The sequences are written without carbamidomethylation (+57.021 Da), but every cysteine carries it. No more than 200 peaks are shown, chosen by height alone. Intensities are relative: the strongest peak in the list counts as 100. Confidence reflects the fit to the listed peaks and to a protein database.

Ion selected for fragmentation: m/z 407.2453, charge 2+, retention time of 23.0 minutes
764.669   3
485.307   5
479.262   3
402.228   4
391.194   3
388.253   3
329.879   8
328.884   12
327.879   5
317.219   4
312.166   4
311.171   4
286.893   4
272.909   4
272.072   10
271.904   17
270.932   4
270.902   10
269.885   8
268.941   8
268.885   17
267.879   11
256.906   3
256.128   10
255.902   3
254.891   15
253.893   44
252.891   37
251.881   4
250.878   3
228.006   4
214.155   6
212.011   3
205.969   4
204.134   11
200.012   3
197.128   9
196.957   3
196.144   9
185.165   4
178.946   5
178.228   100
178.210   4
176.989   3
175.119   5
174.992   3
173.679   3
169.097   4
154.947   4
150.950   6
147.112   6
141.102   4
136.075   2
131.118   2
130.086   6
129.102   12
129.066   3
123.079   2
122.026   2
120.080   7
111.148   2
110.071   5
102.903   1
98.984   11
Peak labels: 147.112: y1; 204.134: y2; 317.219: y3; 388.253: y4; 485.307: y5; 129.102: y1-H2O; 130.086: y1-NH3; 311.171: b3-H2O; 479.262: b5-H2O; 214.155: a2
Possible sequences:
1. QISPAIGK (90%)
Formula: C36H64N10O11 | Theoretical neutral mass: 812.4756 Da | Bonds covered: 5 of 7 | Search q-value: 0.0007 | Observed mass: 812.476 Da

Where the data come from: Taxon: Arabidopsis thaliana. The study asks whether the Arabidopsis histone chaperone ASF1 works with the HIRA (H3.3) or CAF-1 (H3.1) deposition pathway. Immunoprecipitation-mass spectrometry of tagged ASF1A and ASF1B from inflorescences identified interacting proteins, alongside genetic, chromatin and transcriptomic analyses of asf1 mutants. Sample details: strain: Col-0; method: IP-MS, 140 min gradient, Orbitrap. Digestion: trypsin. Fragmentation was carried out by HCD.